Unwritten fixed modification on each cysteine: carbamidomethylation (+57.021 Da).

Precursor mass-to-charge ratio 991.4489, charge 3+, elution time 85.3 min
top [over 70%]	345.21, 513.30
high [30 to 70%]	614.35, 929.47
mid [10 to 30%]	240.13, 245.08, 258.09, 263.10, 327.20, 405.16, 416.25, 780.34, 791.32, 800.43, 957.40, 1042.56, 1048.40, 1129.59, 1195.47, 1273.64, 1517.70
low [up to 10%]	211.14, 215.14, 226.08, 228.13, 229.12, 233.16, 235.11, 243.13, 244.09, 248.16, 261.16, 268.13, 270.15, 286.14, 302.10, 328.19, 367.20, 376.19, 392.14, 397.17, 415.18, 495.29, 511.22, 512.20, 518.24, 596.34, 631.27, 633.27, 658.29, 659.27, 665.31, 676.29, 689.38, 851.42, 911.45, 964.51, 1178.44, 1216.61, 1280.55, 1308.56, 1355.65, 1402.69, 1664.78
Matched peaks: 215.14 = int. IE-CO; 226.08 = int. EN-H2O; 229.12 = int. VE; 233.16 = int. FL-CO; 235.11 = int. FD-CO; 243.13 = int. IE; 244.09 = int. EN; 245.08 = int. DE; 248.16 = y_2; 258.09 = int. PC; 261.16 = int. FL; 263.10 = int. FD; 268.13 = b_3-H2O; 270.15 = int. TPA; 286.14 = b_3; 302.10 = int. DEG; 327.20 = y_3-H2O; 328.19 = y_3-NH3; 345.21 = y_3; 367.20 = int. TPAP; 376.19 = int. LFD; 392.14 = int. FDE; 397.17 = b_4-H2O; 405.16 = int. PCF; 415.18 = b_4; 416.25 = y_4; 495.29 = y_5-H2O; 511.22 = b_5-H2O; 512.20 = b_5-NH3; 513.30 = y_5; 518.24 = int. PCFL; 596.34 = y_6-H2O; 614.35 = y_6; 658.29 = b_6-H2O; 665.31 = int. PCFLF; 676.29 = b_6; 780.34 = int. PCFLFD; 791.32 = b_7; 800.43 = y_7; 911.45 = y_8-H2O; 929.47 = y_8; 1042.56 = y_9; 1048.40 = b_9; 1129.59 = y_10; 1178.44 = b_10-NH3; 1195.47 = b_10; 1216.61 = y_11; 1273.64 = y_12; 1280.55 = a_11; 1308.56 = b_11; 1402.69 = y_13; 1517.70 = y_14; 1664.78 = y_15
Proposed peptide: EGVENFDPCFLFDEGSSIEWTPAPTK
Probability: 99%
Next best: n/a
Mods: only the fixed ones | Molecular formula: C134H190N30O45S | Calculated monoisotopic mass: 2971.3222 Da | Explained intensity: 91% | Bonds covered: 20 of 25 | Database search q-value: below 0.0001 | Observed mass: 2971.325 Da

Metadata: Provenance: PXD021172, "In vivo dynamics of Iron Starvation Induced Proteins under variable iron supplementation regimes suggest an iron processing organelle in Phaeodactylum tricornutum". Sampled organism(s): Phaeodactylum tricornutum. Recorded for this sample: material: cells. Enzyme used for proteolysis: trypsin. What were the spectra measured on? Q Exactive Plus.